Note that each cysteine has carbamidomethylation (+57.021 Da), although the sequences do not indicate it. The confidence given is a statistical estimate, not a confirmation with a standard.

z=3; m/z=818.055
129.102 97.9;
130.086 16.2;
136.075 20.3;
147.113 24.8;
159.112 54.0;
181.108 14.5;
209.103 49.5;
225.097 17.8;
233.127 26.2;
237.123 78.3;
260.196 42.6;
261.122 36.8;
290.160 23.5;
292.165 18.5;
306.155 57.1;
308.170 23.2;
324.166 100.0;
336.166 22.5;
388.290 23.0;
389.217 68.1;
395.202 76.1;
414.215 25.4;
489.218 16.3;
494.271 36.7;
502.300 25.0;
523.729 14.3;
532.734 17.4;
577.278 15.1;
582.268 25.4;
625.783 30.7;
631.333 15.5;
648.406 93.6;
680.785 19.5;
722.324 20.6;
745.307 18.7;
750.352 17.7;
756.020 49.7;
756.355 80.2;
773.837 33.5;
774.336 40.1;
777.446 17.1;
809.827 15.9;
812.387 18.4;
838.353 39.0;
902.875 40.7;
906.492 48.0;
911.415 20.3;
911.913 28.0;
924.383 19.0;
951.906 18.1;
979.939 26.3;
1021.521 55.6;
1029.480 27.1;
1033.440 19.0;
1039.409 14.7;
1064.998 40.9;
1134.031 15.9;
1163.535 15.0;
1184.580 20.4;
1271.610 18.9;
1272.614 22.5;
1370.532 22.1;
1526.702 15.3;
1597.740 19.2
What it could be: {"SVHAVHSHAD[-18.0106]GTSYDEEPYKIK": "moderate", "SVHAVHSHADGT[-18.0106]SYDEEPYKIK": "very low"}
These differ only in where the modification sits.
Taxon: Saccharomyces cerevisiae
Fragment matches, assuming the first:
  147.113 y1
  260.196 y2
  388.290 y3
  648.406 y5
  777.446 y6
  906.492 y7
  1021.521 y8
  1184.580 y9
  1271.610 y10
  1526.702 y13
  1597.740 y14
  911.415 y16²⁺
  979.939 y17²⁺
  1029.480 y18²⁺
  1064.998 y19²⁺
  756.020 y20³⁺
  324.166 b3
  395.202 b4
  494.271 b5
  631.333 b6
  773.837 b15²⁺
  838.353 b16²⁺
  902.875 b17²⁺
  129.102 y1-H2O
  130.086 y1-NH3
  306.155 b3-H2O
  1163.535 b12-H2O
  582.268 b12-H2O²⁺
  625.783 b13-H2O²⁺
  159.112 a2
  181.108 int(HA-CO)
  209.103 int(HA)
  225.097 int(HS)
  233.127 int(PY-CO)
  261.122 int(PY)
  292.165 int(YK)
  308.170 int(VHA)
  389.217 int(PYK)
  502.300 int(PYKI)
  136.075 immonium Y
  756.355 y20³⁺ M+1
  774.336 b15²⁺ M+1
  911.913 y16²⁺ M+1
  1272.614 y10 M+1

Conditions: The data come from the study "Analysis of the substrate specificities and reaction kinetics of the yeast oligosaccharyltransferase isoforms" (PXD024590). The analysed material came from Saccharomyces cerevisiae. Conditions of this sample: strain: BY4742 derivative; material: purified oligosaccharyltransferase complex; genotype: OST3 complex only (ost6 deletion, OST3 overexpression, OST4-1D4 tag); extract: tryptic peptides, EndoH deglycosylated. Digestion was done with trypsin. How were the spectra acquired? On Q Exactive, using HCD.